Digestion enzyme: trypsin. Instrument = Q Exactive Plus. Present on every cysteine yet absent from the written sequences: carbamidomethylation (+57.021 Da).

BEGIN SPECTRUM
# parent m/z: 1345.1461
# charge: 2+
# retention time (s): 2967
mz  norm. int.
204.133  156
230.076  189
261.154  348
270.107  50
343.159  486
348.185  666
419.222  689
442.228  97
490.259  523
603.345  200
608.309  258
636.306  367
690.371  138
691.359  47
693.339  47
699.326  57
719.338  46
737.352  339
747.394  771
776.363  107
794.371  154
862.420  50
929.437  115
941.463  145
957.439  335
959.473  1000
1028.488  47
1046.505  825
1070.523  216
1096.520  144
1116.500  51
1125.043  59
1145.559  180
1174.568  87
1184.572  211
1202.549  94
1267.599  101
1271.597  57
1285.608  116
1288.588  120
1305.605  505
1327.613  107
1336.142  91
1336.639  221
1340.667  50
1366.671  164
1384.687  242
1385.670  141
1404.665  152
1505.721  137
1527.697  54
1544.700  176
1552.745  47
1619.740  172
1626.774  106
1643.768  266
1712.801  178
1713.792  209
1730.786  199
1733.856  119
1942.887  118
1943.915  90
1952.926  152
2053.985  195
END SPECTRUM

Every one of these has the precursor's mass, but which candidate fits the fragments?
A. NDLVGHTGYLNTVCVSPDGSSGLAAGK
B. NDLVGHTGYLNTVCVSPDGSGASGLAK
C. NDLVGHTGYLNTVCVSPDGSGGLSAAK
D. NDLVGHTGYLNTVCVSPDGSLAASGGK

Option: D; peptide: NDLVGHTGYLNTVCVSPDGSLAASGGK. Matched b and y ion counts: 29 for A, 28 for B, 28 for C and 31 for D.

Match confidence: 99%
Matched peaks: 204.133 = y2; 230.076 = b2; 261.154 = y3; 270.107 = int. PDG; 343.159 = b3; 348.185 = y4; 419.222 = y5; 442.228 = b4; 490.259 = y6; 603.345 = y7; 608.309 = a6; 636.306 = b6; 690.371 = y8; 719.338 = b7-H2O; 737.352 = b7; 747.394 = y9; 776.363 = b8-H2O; 794.371 = b8; 862.420 = y10; 929.437 = a9; 941.463 = y11-H2O; 957.439 = b9; 959.473 = y11; 1028.488 = y12-H2O; 1046.505 = y12; 1070.523 = b10; 1145.559 = y13; 1184.572 = b11; 1267.599 = b12-H2O; 1285.608 = b12; 1288.588 = y14-NH3; 1305.605 = y14; 1336.142 = precursor-H2O 2+; 1336.639 = precursor-NH3 2+; 1366.671 = b13-H2O; 1384.687 = b13; 1404.665 = y15; 1505.721 = y16; 1527.697 = b14-NH3; 1544.700 = b14; 1643.768 = b15; 1712.801 = b16-H2O; 1713.792 = b16-NH3; 1942.887 = b18; 1952.926 = y20; 2053.985 = y21